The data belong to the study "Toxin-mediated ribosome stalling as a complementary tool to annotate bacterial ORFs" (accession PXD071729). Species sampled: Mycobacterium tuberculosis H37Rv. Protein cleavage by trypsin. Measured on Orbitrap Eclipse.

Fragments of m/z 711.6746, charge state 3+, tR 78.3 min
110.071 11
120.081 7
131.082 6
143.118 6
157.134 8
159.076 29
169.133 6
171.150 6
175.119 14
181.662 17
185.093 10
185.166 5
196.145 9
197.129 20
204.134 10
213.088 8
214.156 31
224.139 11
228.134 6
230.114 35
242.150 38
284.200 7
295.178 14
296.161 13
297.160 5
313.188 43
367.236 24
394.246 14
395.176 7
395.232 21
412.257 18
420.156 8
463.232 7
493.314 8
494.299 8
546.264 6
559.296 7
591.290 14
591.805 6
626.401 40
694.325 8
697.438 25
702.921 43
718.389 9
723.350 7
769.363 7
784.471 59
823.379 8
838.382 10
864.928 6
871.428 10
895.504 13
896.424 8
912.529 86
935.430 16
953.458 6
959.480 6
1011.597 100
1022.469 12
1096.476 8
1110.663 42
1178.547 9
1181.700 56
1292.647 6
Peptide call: TGALFAADHAGVSPDIM[+15.9949]C[+57.0215]VGK
Assignment confidence: 90%
PTMs: oxidation on M17 and carbamidomethylation on C18
Share of listed intensity explained: 15%
Source protein: Adenosylmethionine-8-amino-7-oxononanoate aminotransferase (bioA, P9WQ81)
Species: Mycobacterium tuberculosis
Order not fixed by the main ion series: T1-G2, L4-A10, G11-V12, I16-M17, C18-V19, G20-K21
Peak annotations: 110.071 imm H, 120.081 imm F, 131.082 a(2), 159.076 b(2), 204.134 y(2), 230.114 b(3), 463.232 y(4), 723.350 y(6), 838.382 y(7), 871.428 y(8)-CH4SO, 935.430 y(8), 1022.469 y(9), 1178.547 y(11)
Another precursor seems to contribute: QLAVVQSAPLIQR/2 at m/z 711.93, with 175.119 y(1), 242.150 b(2), 313.188 b(3), 412.257 b(4), 626.401 y(5), 697.438 y(6), 784.471 y(7), 912.529 y(8), 1011.597 y(9), 1110.663 y(10), 1181.700 y(11)